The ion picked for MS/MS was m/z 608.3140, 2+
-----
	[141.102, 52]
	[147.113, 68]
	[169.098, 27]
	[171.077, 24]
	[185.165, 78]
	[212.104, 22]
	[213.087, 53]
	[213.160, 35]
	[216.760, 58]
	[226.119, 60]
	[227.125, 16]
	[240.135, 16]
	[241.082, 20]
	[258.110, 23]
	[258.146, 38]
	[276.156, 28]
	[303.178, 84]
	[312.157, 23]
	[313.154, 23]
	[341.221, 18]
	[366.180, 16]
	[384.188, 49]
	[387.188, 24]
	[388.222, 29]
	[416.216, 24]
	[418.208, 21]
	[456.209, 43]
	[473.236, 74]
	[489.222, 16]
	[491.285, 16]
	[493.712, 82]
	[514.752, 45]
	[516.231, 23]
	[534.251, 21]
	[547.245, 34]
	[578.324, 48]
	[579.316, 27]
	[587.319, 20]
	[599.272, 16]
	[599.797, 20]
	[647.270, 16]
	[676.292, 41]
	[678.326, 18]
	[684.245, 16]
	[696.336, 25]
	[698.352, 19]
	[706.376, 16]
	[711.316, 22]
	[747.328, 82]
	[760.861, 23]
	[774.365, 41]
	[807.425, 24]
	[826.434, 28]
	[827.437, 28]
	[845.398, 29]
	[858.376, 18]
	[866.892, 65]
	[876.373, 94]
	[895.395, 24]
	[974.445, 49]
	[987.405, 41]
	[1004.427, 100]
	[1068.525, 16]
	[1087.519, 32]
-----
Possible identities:
  KIEAPEANTDK	highly likely
Monoisotopic mass: 1214.6143 Da | Mass error: -0.7 ppm | Explained intensity: 10% | Backbone bonds with an ion: 5 of 10 | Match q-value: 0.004 | Protein match: ZC3H11A protein (ZC3H11A, A5PKI2) | Precursor neutral mass: 1214.613 Da | Residues whose order the peaks leave open: P5-D10
Fragment ions: 147.113 y1; 974.445 y9; 774.365 y7; 1087.519 y10; 845.398 y8; 599.797 p-NH3++
Apparently also in the isolation window: LVQEAEEDQR (2+), giving 213.160 b2; 303.178 y2; 341.221 b3; 418.208 y3; 547.245 y4; 676.292 y5; 747.328 y6; 876.373 y7; 1004.427 y8

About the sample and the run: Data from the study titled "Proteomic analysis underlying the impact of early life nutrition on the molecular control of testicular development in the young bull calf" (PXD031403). Sampled organism(s): Bos taurus. Sample details: material: testes parenchyma. The enzyme used for digestion was trypsin. Recorded with HCD fragmentation (instrument: Q Exactive).